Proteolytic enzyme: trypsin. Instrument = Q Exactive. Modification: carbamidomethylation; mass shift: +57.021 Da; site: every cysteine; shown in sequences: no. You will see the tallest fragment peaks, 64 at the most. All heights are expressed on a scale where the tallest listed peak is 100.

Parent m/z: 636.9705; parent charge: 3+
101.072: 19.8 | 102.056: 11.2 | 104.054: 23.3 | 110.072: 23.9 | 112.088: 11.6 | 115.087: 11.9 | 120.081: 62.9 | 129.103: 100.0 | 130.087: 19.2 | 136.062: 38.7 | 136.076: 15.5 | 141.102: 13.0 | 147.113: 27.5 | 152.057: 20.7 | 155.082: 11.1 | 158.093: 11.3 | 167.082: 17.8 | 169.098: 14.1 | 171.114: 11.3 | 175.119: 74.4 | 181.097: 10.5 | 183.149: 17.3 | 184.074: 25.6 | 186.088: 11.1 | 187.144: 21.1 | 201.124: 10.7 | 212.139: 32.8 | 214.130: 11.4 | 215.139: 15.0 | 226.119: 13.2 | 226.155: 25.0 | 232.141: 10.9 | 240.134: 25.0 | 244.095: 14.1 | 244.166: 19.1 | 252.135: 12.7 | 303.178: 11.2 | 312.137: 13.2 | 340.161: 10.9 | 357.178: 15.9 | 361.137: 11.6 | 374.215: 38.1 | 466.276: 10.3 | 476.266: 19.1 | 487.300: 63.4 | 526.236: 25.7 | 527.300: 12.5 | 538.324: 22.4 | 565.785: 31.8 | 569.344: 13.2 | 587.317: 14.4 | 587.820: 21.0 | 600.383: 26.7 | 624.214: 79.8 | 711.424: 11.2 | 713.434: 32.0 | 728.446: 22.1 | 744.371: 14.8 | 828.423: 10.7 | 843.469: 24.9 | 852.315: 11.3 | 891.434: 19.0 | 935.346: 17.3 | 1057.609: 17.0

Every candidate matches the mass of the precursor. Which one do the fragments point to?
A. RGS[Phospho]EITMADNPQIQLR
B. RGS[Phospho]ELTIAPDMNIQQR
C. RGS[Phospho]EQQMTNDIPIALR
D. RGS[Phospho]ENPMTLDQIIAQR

D (RGS[Phospho]ENPMTLDQIIAQR). Ion types: b and y; matched: 3 for A, 4 for B, 2 for C and 12 for D.

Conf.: confident, 99%
Peak identities: 175.119 -> y1 +R, 303.178 -> y2 +Q, 374.215 -> y3 +A, 487.300 -> y4 +I, 600.383 -> y5 +I, 728.446 -> y6 +Q, 843.469 -> y7 +D, 1057.609 -> y9 +TL, 214.130 -> b2 +RG, 624.214 -> b5 +S[Phospho]EN, 361.137 -> b6++ +P, 852.315 -> b7 +M, 158.093 -> y1-NH3, 526.236 -> b5-H3PO4, 935.346 -> b8-H2O, 357.178 -> internal-LDQ, 101.072 -> Q immonium, 102.056 -> E immonium, 104.054 -> M immonium, 112.088 -> R-NH3 immonium